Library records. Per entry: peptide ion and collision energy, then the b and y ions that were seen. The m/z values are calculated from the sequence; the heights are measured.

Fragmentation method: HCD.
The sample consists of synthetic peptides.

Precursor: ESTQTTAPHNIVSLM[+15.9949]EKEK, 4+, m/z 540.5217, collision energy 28
[979.513, 155] [y8]
[921.475, 42] [y16++]
[880.444, 366] [y7]
[857.446, 310] [y15++]
[806.922, 267] [y14++]
[793.412, 98] [y6]
[756.398, 380] [y13++]
[720.879, 999] [y12++]
[680.328, 197] [y5]
[672.353, 225] [y11++]
[648.335, 183] [y17+++]
[628.644, 42] [b17+++]
[603.824, 113] [y10++]
[571.966, 802] [y15+++]
[546.802, 56] [y9++]
[538.284, 394] [y14+++]
[533.293, 113] [y4]
[504.601, 563] [y13+++]
[490.260, 113] [y8++]
[480.922, 619] [y12+++]
[448.571, 169] [y11+++]
[440.726, 42] [y7++]
[397.210, 42] [y6++]
[340.668, 28] [y5++]
[276.155, 28] [y2]
[217.082, 84] [b2]
[147.113, 141] [y1]

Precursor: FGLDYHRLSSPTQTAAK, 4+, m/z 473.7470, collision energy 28
[1176.580, 10] [b10]
[1089.548, 20] [b9]
[889.432, 20] [b7]
[803.426, 30] [y8]
[787.900, 180] [y14++]
[751.873, 60] [b13++]
[733.330, 40] [b6]
[730.386, 70] [y13++]
[716.394, 110] [y7]
[687.844, 270] [b12++]
[648.855, 80] [y12++]
[637.320, 50] [b11++]
[619.341, 200] [y6]
[588.793, 999] [b10++]
[582.304, 390] [y16+++]
[563.297, 130] [y15+++]
[545.277, 220] [b9++]
[525.602, 80] [y14+++]
[518.293, 519] [y5]
[502.275, 150] [y10++]
[501.761, 100] [b8++]
[487.260, 120] [y13+++]
[458.898, 60] [b12+++]
[445.219, 80] [b7++]
[433.208, 150] [b4]
[432.905, 20] [y12+++]
[392.865, 120] [b10+++]
[390.235, 879] [y4]
[358.701, 160] [y7++]
[318.181, 60] [b3]
[289.187, 300] [y3]
[259.650, 10] [y5++]
[218.150, 390] [y2]
[205.097, 260] [b2]
[195.621, 30] [y4++]
[147.113, 330] [y1]
[145.097, 40] [y3++]

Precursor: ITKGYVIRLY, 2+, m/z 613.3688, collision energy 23
[1112.646, 30] [y9]
[1011.599, 190] [y8]
[931.572, 30] [b8]
[883.504, 719] [y7]
[826.482, 140] [y6]
[775.471, 40] [b7]
[663.419, 180] [y5]
[662.387, 80] [b6]
[564.350, 130] [y4]
[563.319, 90] [b5]
[556.827, 460] [y9++]
[522.832, 170] [b9++]
[506.303, 999] [y8++]
[466.290, 120] [b8++]
[451.266, 80] [y3]
[400.255, 60] [b4]
[343.234, 100] [b3]
[295.165, 30] [y2]
[215.139, 100] [b2]
[182.081, 50] [y1]